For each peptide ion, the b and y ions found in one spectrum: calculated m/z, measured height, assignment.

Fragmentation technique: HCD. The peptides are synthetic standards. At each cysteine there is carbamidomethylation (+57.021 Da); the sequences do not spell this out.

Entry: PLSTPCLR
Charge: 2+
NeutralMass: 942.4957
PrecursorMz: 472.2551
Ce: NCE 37
x: [733.366,545.286,846.450,175.119,211.144,646.334,298.176,288.203,273.147,448.234,399.224]
I: [100.0,66.0,45.0,25.0,24.0,11.0,8.0,5.0,2.0,2.0,1.0]
label: ["y6","y4","y7","y1","b2","y5","b3","y2","y4²⁺","y3","b4"]

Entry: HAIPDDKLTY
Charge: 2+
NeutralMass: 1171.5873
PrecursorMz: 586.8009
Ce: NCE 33
x: [209.103,322.187,851.415,283.129,182.081,649.294,496.264,777.389,964.499,445.740,534.267,639.335,524.308,890.473,426.211,1035.536,396.213]
I: [100.0,62.0,32.0,25.0,24.0,20.0,18.0,14.0,12.0,11.0,11.0,5.0,4.0,4.0,3.0,2.0,1.0]
label: ["b2","b3","y7","y2","y1","b6","b9²⁺","b7","y8","b8²⁺","b5","y5","y4","b8","y7²⁺","y9","y3"]

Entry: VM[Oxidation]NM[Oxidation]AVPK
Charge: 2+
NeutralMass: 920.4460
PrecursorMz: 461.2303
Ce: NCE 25
x: [244.166,675.349,678.295,411.696,579.227,247.111,822.385,147.113,343.234,414.271,561.307]
I: [100.0,43.0,23.0,18.0,17.0,14.0,12.0,9.0,9.0,2.0,2.0]
label: ["y2","y6","b6","y7²⁺","b5","b2","y7","y1","y3","y4","y5"]

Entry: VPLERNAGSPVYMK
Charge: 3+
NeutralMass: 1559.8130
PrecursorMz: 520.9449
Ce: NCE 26
x: [731.380,682.853,626.311,637.338,319.173,147.113,197.128,511.275,278.153,441.217,724.370,781.391,924.490,561.790,1021.543]
I: [100.0,65.3,20.4,10.2,8.2,6.1,6.1,6.1,4.1,4.1,4.1,4.1,4.1,2.0,2.0]
label: ["y13²⁺","y12²⁺","y11²⁺","y5","y5²⁺","y1","b2","b10²⁺","y2","y3","y6","y7","b9","y10²⁺","b10"]

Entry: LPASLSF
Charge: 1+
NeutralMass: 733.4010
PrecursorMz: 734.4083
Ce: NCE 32
x: [369.213,621.324,211.144,282.181,253.118,482.297,569.329,453.234]
I: [100.0,52.5,47.5,41.4,30.3,23.2,17.2,4.0]
label: ["b4","y6","b2","b3","y2","b5","b6","y4"]